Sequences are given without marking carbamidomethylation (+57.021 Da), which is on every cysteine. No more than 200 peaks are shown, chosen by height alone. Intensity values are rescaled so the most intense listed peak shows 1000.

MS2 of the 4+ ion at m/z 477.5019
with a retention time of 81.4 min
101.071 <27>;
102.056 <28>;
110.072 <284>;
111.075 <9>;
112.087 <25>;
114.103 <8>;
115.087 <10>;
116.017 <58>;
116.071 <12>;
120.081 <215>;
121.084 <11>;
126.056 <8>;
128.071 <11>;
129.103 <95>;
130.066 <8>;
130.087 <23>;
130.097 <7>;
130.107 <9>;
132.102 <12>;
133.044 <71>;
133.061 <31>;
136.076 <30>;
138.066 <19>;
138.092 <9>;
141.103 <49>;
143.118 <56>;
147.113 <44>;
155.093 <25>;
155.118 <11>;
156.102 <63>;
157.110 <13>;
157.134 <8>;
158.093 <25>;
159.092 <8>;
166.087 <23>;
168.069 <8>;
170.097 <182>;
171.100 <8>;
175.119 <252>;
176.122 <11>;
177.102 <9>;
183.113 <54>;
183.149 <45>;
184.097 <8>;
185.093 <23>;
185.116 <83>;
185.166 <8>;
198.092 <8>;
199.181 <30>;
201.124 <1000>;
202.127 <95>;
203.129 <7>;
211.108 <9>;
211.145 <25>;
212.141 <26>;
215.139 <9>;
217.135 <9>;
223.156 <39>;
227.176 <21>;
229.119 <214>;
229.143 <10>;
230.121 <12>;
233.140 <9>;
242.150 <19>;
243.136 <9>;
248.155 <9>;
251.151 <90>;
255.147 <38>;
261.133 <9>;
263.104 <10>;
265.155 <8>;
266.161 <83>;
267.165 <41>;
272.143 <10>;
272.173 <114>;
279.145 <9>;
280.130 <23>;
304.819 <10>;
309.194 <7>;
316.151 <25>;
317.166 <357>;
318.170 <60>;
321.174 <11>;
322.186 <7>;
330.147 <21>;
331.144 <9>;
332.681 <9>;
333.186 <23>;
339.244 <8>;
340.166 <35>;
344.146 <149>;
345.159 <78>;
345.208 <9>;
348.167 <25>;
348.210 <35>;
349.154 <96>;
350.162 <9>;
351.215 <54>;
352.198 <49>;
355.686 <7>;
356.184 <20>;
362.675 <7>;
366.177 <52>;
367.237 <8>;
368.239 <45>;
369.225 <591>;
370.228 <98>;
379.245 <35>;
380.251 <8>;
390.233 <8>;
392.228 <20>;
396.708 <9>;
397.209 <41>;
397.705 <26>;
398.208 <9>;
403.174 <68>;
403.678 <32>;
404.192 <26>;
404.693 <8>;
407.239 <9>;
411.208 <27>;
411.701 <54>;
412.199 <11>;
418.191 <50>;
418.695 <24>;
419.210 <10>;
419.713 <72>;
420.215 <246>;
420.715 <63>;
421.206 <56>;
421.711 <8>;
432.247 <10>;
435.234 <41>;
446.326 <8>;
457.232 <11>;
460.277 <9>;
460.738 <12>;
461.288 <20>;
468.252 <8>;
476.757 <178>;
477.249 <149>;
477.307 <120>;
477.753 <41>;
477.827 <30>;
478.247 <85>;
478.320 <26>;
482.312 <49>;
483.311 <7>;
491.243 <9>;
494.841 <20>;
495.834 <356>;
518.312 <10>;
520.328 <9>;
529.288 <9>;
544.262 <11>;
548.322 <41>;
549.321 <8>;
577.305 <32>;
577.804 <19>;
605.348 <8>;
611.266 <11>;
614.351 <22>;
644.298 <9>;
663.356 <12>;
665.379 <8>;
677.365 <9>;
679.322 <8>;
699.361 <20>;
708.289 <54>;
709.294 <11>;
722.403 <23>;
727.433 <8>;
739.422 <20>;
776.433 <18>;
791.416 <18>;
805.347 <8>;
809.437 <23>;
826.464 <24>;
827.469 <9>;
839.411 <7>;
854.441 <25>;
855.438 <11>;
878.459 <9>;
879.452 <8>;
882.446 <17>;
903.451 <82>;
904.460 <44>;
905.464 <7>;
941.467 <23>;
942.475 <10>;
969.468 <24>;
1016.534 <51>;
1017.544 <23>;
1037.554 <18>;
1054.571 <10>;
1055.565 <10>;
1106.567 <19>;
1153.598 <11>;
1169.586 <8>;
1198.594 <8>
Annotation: 175.119 = y1, 272.173 = y2, 369.225 = y3, 185.116 = y3++, 482.312 = y4, 699.361 = y6, 903.451 = y8, 1016.534 = y9, 1153.598 = y10, 577.305 = y10++, 229.119 = b2, 344.146 = b3, 457.232 = b4, 544.262 = b5, 157.110 = y1-H2O, 158.093 = y1-NH3, 255.147 = y2-NH3, 351.215 = y3-H2O, 352.198 = y3-NH3, 211.108 = b2-H2O, 201.124 = a2, 316.151 = a3, 183.149 = int. PI-CO, 185.093 = int. SP, 211.145 = int. PI, 223.156 = int. IH-CO, 251.151 = int. IH, 331.144 = int. GCI, 435.234 = int. SPIH, 461.288 = int. PIHI, 518.312 = int. PIHIG, 665.379 = int. PIHIGF, 110.072 = imm. H, 112.087 = imm. R-NH3, 120.081 = imm. F, 133.044 = imm. C(cam), 111.075 = imm. H M+1, 121.084 = imm. F M+1, 176.122 = y1 M+1, 202.127 = a2 M+1, 203.129 = a2 M+2, 230.121 = b2 M+1, 370.228 = y3 M+1, 483.311 = y4 M+1, 577.804 = y10++ M+1, 904.460 = y8 M+1, 905.464 = y8 M+2, 1017.544 = y9 M+1
Best match: DIDLSPIHIGFGCIPPR (prob. 99%)
Modifications: only the fixed ones
Share of listed intensity explained: 46%
Backbone bonds with an ion: 12 of 16
From protein: Cytochrome P450 2E1 (CYP2E1, P05181)
Location: 468-484
Species: Homo sapiens
Observed mass: 1905.978 Da
Residues whose order the peaks leave open: D1-I2, P6-I7, G10-F11, G12-C13

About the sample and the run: Organism(s): Homo sapiens. Recorded for this sample: material: liver tissue; method: LC-MS/MS, Q Exactive HF. The enzyme used for digestion was trypsin. Precursor fragmentation: HCD.